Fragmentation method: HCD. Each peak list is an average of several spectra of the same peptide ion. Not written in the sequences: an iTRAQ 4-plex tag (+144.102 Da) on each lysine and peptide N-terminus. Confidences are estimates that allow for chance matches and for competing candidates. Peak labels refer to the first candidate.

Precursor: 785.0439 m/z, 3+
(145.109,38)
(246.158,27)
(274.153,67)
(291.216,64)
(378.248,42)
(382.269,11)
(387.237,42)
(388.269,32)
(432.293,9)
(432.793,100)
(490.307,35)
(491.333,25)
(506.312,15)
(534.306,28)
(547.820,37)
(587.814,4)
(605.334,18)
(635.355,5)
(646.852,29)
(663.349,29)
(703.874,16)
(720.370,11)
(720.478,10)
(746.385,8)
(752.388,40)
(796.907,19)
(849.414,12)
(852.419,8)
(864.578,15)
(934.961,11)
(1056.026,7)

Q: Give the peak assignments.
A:
291.216,y1 +K
378.248,y2 +S
491.333,y3 +L
382.269,y4^2+ +K
864.578,y5 +T
432.793,y5^2+
490.307,y6^2+ +D
547.820,y7^2+ +D
605.334,y8^2+ +D
274.153,b1 +E
387.237,b2 +I
534.306,b3 +F
663.349,b4 +E
720.370,b5 +G
849.414,b6 +E
646.852,y9-H3PO4^2+
703.874,y10-H3PO4^2+
796.907,y12-H3PO4^2+
934.961,y14-H3PO4^2+
246.158,a1
506.312,a3
635.355,a4
752.388,precursor-H3PO4^3+
145.109,whole tag

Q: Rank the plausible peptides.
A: EIFEGENT(+79.97)DDDTKLSK
Est. probability: 0.99
Runners-up: none

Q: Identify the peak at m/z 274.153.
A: At m/z 274.153 the ion is b1, which denotes the first residue (E), charge 1+.

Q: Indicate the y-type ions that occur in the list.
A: y1, y2, y3, y4, y5, y6, y7 and y8.

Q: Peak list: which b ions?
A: b1, b2, b3, b4, b5 and b6.